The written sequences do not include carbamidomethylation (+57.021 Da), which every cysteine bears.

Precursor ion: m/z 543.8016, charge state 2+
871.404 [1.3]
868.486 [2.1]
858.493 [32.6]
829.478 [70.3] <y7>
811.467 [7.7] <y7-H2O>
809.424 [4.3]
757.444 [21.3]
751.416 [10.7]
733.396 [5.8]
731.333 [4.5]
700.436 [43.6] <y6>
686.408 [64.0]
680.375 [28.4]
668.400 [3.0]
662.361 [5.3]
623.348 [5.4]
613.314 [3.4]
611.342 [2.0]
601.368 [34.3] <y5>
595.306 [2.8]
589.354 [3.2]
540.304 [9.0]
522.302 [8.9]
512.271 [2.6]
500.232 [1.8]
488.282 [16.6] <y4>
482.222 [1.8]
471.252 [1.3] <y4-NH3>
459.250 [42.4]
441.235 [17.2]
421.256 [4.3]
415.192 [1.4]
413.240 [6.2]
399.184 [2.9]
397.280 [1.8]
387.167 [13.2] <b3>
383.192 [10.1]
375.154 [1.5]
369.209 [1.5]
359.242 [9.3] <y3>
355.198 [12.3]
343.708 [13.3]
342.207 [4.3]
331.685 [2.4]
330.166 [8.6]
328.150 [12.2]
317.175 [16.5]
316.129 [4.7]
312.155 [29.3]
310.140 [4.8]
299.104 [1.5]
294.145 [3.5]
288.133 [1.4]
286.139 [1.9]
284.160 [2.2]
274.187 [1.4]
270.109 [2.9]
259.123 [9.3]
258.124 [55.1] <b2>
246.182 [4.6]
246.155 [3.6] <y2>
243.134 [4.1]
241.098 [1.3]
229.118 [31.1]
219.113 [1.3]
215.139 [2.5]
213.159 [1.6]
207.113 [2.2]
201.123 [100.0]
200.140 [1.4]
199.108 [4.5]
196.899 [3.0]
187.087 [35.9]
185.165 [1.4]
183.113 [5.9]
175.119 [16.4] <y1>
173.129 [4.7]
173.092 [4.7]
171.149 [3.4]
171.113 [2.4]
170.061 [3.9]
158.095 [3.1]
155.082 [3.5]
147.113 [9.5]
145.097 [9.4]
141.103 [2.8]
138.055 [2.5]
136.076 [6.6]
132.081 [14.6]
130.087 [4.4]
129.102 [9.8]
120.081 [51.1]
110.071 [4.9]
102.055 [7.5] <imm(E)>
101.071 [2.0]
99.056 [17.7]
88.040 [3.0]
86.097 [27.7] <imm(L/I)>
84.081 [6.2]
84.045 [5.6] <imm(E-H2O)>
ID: AWEVLELAR 99%
Mods: none; Chemical formula: C50H79N13O14; Monoisotopic mass: 1085.5869 Da; Precursor error: +1.6 ppm; Share of listed intensity explained: 28%; Protein match: TPR domain protein (SMACR_09518, A0A8S8ZQ85); Location: 99-107; Order taken from the database: A1-W2

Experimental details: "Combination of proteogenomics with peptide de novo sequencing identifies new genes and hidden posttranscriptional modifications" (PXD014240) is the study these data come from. The sample is from Sordaria macrospora. Sample conditions: strain: R19027 (wild type); genotype: wild type; genome: PRJNA391581; material: mycelium; time: 7 days; medium: BMM liquid medium; method: trypsin digestion, pH 8. The proteins had been digested by trypsin.